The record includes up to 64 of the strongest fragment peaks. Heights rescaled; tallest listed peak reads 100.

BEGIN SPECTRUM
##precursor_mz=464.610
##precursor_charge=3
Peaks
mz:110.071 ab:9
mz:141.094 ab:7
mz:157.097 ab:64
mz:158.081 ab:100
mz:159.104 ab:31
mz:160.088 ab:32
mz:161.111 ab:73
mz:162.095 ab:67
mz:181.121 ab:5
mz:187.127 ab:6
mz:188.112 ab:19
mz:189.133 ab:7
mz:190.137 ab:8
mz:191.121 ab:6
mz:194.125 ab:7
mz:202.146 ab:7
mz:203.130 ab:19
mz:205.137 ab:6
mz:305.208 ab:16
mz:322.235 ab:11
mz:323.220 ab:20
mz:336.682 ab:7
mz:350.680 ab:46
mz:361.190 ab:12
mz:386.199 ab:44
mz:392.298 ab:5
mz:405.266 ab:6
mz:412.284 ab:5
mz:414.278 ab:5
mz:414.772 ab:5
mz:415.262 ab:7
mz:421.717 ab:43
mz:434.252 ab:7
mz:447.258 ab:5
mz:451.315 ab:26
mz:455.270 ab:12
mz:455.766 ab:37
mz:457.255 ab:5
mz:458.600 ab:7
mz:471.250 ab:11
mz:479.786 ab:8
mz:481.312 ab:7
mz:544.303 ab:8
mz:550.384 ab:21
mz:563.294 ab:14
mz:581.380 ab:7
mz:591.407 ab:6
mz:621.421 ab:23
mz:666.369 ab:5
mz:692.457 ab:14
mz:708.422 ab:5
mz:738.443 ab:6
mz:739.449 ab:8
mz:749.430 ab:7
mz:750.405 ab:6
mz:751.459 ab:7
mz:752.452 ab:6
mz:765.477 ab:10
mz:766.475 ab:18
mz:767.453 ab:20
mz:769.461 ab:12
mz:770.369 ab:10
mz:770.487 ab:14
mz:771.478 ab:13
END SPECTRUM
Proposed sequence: (+304.21)-EEHAAVK(+304.21)
Chance of being right: 0.99
Mods: an iTRAQ 8-plex tag on the N-terminus and an iTRAQ 8-plex tag on K7
Elemental formula: C47[13C]14H102N16[15N]2O18
Bond coverage: 6 of 6
Specificity: one end was not made by the enzyme
Matched peaks:
- 451.315: y1+
- 550.384: y2+
- 621.421: y3+
- 692.457: y4+
- 415.262: y5++
- 479.786: y6++
- 434.252: b1+
- 563.294: b2+
- 350.680: b3++
- 386.199: b4++
- 421.717: b5++
- 471.250: b6++
- 458.600: precursor-H2O+++
- 110.071: immonium H

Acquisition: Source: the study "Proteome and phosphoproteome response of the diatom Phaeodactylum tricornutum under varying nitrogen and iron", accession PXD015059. The sample derives from Phaeodactylum tricornutum. The diatom Phaeodactylum tricornutum was grown under varying iron levels over a diel cycle, or under short-term nitrogen changes with different nitrogen sources. The proteome and phosphoproteome were profiled with iTRAQ labelling to find phosphorylation changes tied to nutrient status. Sample details: material: cells. The digesting enzyme was trypsin. MS used: LTQ Orbitrap Velos.